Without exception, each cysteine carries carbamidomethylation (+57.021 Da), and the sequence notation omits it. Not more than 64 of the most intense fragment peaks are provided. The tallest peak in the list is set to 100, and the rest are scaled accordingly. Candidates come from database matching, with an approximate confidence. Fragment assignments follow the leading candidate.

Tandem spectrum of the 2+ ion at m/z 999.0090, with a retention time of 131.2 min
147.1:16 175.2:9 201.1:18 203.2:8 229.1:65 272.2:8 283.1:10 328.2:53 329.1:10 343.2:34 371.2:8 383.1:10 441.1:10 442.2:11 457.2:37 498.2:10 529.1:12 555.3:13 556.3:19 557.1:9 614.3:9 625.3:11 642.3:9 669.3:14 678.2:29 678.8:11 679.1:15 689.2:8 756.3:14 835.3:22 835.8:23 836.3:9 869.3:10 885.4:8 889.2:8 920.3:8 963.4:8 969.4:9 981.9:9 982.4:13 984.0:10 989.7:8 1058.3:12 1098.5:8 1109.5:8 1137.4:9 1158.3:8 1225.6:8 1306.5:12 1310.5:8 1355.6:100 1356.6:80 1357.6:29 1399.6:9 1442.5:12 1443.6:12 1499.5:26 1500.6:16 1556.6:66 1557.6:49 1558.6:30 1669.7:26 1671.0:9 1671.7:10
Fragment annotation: 175.2: y1, 343.2: y3, 457.2: y4, 556.3: y5, 669.3: y6, 756.3: y7, 869.3: y8, 1098.5: y10, 1355.6: y12, 678.2: y12++, 1442.5: y13, 1499.5: y14, 1556.6: y15, 1669.7: y16, 835.8: y16++, 885.4: y17++, 229.1: b2, 328.2: b3, 441.1: b4, 498.2: b5, 555.3: b6, 642.3: b7, 625.3: b7-NH3, 1310.5: b13-H2O, 201.1: a2, 614.3: a7, 557.1: y5 isotope, 1356.6: y12 isotope, 1443.6: y13 isotope, 1500.6: y14 isotope, 1557.6: y15 isotope
Likeliest peptide: DLVIGGSPCNDLSIVNPAR (99%)
Formula: C84H141N25O29S | Theoretical neutral mass: 1996.0048 Da | Precursor error: -0.7 ppm | Matched intensity: 68% | Source protein: DNA (cytosine-5)-methyltransferase 3A (Dnmt3a, O88508) | Residues: 698-716 | Species: Mus musculus | Order not shown by the fragments: D1-L2, P8-C9, N10-D11, P17-A18

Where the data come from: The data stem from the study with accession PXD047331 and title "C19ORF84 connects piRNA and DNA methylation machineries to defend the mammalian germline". The sample derives from Mus musculus. Digested with trypsin. Run on Orbitrap Fusion Lumos, fragmented with HCD. MS2 resolution: low (0.5 m/z tolerance).